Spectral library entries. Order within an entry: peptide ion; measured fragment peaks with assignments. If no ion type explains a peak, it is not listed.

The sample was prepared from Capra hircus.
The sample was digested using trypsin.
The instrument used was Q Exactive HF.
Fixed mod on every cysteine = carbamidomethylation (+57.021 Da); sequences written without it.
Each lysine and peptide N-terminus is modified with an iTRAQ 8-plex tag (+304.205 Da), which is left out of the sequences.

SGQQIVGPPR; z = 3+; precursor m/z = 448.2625
{101.071, 783}(Q immonium) {112.087, 118}(R-NH3 immonium) {175.119, 639}(y_1) {255.144, 210}(y_2-NH3) {272.173, 232}(y_2) {352.198, 403}(y_3-NH3) {369.226, 242}(y_3) {409.223, 209}(y_4-NH3)
{426.247, 962}(y_4) {439.247, 117}(y_8-NH3++) {525.314, 999}(y_5) {549.327, 216}(a_3) {577.320, 659}(b_3) {638.400, 172}(y_6)
ID confidence: almost certain

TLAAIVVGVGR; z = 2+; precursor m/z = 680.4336
{112.087, 233}(R-NH3 immonium) {158.092, 182}(y_1-NH3) {175.119, 678}(y_1) {214.119, 128}(int. GVG) {215.115, 220}(y_2-NH3) {232.141, 220}(y_2) {256.167, 296}(int. LAA) {331.209, 215}(y_3)
{355.235, 295}(int. AAIV) {406.258, 407}(b_1) {487.299, 388}(y_5) {501.324, 121}(b_2-H2O) {519.339, 305}(b_2) {569.350, 132}(y_6-NH3) {586.367, 380}(y_6) {590.378, 283}(b_3)
{643.406, 125}(b_4-H2O) {661.415, 767}(b_4) {671.432, 172}(precursor-H2O++) {699.453, 414}(y_7) {770.491, 556}(y_8) {774.500, 496}(b_5) {841.524, 838}(y_9) {873.560, 249}(b_6)
{954.614, 999}(y_10) {1011.635, 334}(b_8-H2O)
ID confidence: almost certain

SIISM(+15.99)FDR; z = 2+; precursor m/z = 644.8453
{112.087, 111}(R-NH3 immonium) {158.093, 126}(y_1-NH3) {175.119, 999}(y_1) {273.119, 147}(y_2-NH3) {290.148, 65}(y_2) {305.211, 84}(intact tag) {314.208, 54}(int. IIS) {364.248, 61}(a_1)
{392.241, 502}(b_1) {420.188, 105}(y_3-NH3) {437.214, 126}(y_3) {477.331, 111}(a_2) {487.314, 119}(b_2-H2O) {505.325, 332}(b_2) {520.252, 90}(y_4-CH4SO) {590.412, 59}(a_3)
{607.285, 261}(y_5-CH4SO) {612.846, 601}(precursor-CH4SO++) {618.408, 184}(b_3) {687.433, 83}(b_4-H2O) {705.443, 72}(b_4) {720.369, 281}(y_6-CH4SO) {833.452, 252}(y_7-CH4SO) {1050.579, 51}(b_7-CH4SO)
ID confidence: almost certain